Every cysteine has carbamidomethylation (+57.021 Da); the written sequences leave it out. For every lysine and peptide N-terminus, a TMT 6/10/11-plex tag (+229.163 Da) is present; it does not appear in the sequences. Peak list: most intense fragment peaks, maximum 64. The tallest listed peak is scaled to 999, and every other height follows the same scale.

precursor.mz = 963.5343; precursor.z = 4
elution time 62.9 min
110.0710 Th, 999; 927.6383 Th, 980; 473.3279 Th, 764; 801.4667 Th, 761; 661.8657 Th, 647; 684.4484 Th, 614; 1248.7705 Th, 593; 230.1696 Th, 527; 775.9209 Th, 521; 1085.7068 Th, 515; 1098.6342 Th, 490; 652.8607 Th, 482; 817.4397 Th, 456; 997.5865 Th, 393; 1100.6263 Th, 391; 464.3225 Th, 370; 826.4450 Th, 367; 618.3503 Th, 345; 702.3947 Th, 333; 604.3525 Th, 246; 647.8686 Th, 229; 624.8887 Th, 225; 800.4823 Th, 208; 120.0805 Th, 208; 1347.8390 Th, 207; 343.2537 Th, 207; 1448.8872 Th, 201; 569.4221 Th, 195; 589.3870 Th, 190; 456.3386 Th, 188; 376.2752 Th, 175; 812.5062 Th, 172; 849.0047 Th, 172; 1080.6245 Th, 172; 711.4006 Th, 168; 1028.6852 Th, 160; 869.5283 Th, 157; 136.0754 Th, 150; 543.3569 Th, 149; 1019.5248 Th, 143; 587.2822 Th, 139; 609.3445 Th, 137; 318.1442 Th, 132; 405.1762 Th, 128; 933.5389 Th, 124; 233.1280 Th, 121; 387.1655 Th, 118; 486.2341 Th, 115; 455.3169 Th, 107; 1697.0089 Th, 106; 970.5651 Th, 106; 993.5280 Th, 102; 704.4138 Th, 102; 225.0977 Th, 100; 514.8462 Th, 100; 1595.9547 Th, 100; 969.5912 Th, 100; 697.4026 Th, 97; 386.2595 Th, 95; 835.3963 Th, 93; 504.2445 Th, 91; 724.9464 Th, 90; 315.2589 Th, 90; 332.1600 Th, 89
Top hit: ILLDQGQTHSVETPYGSVTFTVYGTPKPK
Match confidence: secure
Modifications: only the fixed ones
Theoretical neutral mass: 3850.1125 Da
Share of listed intensity explained: 84%
Bonds covered: 24 of 28
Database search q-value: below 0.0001
Observed mass: 3850.108 Da
Order taken from the database: P14-Y15, G16-V18, P26-K27
Peak identities:
mz,ion
376.2752,y1
473.3279,y2
927.6383,y4
464.3225,y4^2+
1028.6852,y5
514.8462,y5^2+
1085.7068,y6
543.3569,y6^2+
1248.7705,y7
624.8887,y7^2+
1347.8390,y8
1448.8872,y9
724.9464,y9^2+
1595.9547,y10
1697.0089,y11
849.0047,y11^2+
970.5651,y14^2+
1100.6263,y16^2+
343.2537,b1
456.3386,b2
569.4221,b3
684.4484,b4
812.5062,b5
869.5283,b6
997.5865,b7
1098.6342,b8
618.3503,b9^2+
661.8657,b10^2+
711.4006,b11^2+
775.9209,b12^2+
826.4450,b13^2+
455.3169,y2-H2O
933.5389,y13-NH3^2+
1080.6245,b8-H2O
609.3445,b9-H2O^2+
652.8607,b10-H2O^2+
702.3947,b11-H2O^2+
817.4397,b13-H2O^2+
1019.5248,b17-H2O^2+
315.2589,a1
969.5912,a7
225.0977,internal HS
318.1442,internal PYG
405.1762,internal PYGS
504.2445,internal PYGSV
110.0710,imm. H
120.0805,imm. F
136.0754,imm. Y
230.1696,cleaved tag

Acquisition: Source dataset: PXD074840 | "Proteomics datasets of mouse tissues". Sampled organism(s): Mus musculus. The sample: strain: C57BL/6N; sex: male and female mixed in TMT set. Protease for the digest: trypsin. The measurements used Orbitrap Exploris 240 as the mass spectrometer and HCD for fragmentation.